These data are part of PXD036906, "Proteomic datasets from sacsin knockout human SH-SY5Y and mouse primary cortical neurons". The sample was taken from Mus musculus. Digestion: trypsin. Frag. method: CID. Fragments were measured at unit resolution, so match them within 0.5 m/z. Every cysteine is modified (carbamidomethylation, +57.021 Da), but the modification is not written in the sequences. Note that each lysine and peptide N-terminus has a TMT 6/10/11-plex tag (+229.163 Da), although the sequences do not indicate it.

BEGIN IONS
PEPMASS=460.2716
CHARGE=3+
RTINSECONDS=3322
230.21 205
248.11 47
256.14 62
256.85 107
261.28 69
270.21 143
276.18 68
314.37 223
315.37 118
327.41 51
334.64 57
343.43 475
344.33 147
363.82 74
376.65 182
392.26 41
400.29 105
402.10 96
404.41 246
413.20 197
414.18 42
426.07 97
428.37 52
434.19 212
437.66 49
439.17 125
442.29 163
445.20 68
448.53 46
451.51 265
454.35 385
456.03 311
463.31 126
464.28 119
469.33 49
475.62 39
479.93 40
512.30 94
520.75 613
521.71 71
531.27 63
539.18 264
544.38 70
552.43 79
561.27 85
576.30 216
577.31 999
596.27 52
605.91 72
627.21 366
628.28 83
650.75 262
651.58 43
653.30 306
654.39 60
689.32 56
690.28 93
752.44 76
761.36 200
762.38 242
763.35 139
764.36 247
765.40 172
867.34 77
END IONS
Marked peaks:
  276.18 y2
  413.20 y3
  512.30 y4
  256.85 y4++
  627.21 y5
  314.37 y5++
  363.82 y6++
  392.26 y7++
  469.33 y9++
  442.29 b2
  539.18 b3
  596.27 b4
  653.30 b5
  752.44 b6
  376.65 b6++
  867.34 b7
  434.19 b7++
  552.43 b9++
  454.35 precursor-H2O+++
  628.28 y5 isotope
  654.39 b5 isotope
Proposed peptide: VLPGGVDVHTR [99%]
Elemental formula: C58[13C]4H104N17[15N]O17
Calculated monoisotopic mass: 1377.7931 Da
Precursor mass error: -0.1 ppm
Bonds covered: 8 of 10
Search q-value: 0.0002
Protein: Dihydropyrimidinase-related protein 4 (Dpysl4, O35098)
Measured neutral mass: 1377.793 Da